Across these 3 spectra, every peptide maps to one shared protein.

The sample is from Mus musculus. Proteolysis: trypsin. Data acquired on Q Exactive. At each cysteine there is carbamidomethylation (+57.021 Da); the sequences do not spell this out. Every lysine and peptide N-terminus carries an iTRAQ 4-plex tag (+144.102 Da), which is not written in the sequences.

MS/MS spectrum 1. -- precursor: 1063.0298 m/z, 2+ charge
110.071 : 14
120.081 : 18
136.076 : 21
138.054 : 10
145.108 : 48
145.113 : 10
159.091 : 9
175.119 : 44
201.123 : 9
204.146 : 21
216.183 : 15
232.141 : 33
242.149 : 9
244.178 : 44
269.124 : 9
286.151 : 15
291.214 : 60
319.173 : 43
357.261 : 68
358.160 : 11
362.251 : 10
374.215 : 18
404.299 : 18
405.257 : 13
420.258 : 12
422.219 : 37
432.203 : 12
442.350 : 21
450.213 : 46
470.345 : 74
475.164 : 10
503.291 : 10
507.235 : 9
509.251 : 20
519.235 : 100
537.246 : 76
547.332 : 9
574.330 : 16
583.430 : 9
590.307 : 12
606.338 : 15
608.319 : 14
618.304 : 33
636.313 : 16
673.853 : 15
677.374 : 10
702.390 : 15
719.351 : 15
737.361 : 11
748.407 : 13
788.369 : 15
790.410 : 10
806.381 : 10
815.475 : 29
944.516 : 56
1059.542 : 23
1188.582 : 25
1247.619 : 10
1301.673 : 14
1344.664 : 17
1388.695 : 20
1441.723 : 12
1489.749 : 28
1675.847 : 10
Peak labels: 145.108 cleaved tag | 175.119 y(1) | 201.123 VT internal | 204.146 a(1) | 232.141 b(1) | 242.149 LQ internal | 286.151 y(2)-NH3 | 319.173 b(2) | 358.160 LED internal | 422.219 a(3) | 432.203 b(3)-H2O | 450.213 b(3) | 503.291 y(4) | 509.251 a(4) | 519.235 b(4)-H2O | 537.246 b(4) | 574.330 y(5) | 608.319 a(5) | 618.304 b(5)-H2O | 636.313 b(5) | 702.390 y(6) | 719.351 b(6)-H2O | 737.361 b(6) | 806.381 b(7)-H2O | 815.475 y(7) | 944.516 y(8) | 1059.542 y(9) | 1188.582 y(10) | 1301.673 y(11) | 1388.695 y(12) | 1489.749 y(13) | 1675.847 y(15)
Top candidate: SSMSVTSLEDELQASIQR
Match probability: 99%

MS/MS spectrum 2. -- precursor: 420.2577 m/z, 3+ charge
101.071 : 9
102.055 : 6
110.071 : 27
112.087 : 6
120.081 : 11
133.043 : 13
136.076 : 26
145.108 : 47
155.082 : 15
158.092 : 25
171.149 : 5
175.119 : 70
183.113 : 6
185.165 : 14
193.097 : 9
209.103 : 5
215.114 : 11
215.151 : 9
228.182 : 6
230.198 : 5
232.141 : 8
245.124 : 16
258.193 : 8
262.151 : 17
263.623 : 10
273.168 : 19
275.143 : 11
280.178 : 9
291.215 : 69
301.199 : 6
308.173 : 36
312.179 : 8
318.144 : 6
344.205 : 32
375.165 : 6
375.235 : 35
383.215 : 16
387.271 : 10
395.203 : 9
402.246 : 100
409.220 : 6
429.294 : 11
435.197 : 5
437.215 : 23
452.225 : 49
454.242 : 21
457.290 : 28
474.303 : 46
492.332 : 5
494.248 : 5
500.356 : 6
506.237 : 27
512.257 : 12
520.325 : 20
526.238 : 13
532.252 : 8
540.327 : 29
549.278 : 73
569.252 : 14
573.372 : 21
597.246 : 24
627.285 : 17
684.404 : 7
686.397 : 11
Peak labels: 101.071 imm(Q) | 112.087 imm(R-NH3) | 145.108 cleaved tag | 158.092 y(1)-NH3 | 175.119 y(1) | 245.124 y(2)-NH3 | 262.151 y(2) | 273.168 b(1) | 344.205 b(2) | 375.235 y(3) | 429.294 a(3) | 457.290 b(3) | 474.303 y(4) | 540.327 b(4)-H2O | 573.372 y(5) | 684.404 y(6)-NH3 | 686.397 b(5)
Top candidate: QAITQVVISR
Match probability: 99%

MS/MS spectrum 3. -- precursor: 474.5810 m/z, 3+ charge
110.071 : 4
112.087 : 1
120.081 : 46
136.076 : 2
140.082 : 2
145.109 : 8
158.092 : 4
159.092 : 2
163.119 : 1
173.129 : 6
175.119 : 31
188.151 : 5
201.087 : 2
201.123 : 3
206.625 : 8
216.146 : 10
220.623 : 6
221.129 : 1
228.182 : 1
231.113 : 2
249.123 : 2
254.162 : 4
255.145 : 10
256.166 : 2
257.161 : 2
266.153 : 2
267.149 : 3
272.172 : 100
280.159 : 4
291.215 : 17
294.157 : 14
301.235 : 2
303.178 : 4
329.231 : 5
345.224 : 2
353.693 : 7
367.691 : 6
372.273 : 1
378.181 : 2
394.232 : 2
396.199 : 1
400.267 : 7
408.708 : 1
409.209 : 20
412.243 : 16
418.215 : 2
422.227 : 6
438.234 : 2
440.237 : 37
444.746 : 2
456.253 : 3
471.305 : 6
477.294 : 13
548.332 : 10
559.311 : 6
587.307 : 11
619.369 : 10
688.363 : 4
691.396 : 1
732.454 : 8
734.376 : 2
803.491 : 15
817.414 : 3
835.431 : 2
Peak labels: 110.071 imm(H) | 112.087 imm(R-NH3) | 120.081 imm(F) | 145.109 cleaved tag | 158.092 y(1)-NH3 | 173.129 TV-CO internal | 175.119 y(1) | 188.151 a(1) | 201.123 TV internal | 216.146 b(1) | 220.623 b(3)²⁺ | 221.129 FT-CO internal | 231.113 FT-H2O internal | 249.123 FT internal | 254.162 y(2)-H2O | 255.145 y(2)-NH3 | 272.172 y(2) | 294.157 b(4)²⁺ | 303.178 b(2) | 367.691 b(5)²⁺ | 409.209 b(6)-H2O²⁺ | 412.243 a(3) | 418.215 b(6)²⁺ | 422.227 b(3)-H2O | 440.237 b(3) | 559.311 a(4) | 587.307 b(4) | 688.363 y(6) | 734.376 b(5) | 817.414 b(6)-H2O
Top candidate: ASHFFTVTDPR
Match probability: 99%

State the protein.
Sideroflexin-1 (Sfxn1, Q99JR1).

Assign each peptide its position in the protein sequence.
ASHFFTVTDPR (25-35), QAITQVVISR (224-233), SSMSVTSLEDELQASIQR (291-308).

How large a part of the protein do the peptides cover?
The protein has 322 residues and they cover 39 of them (12%).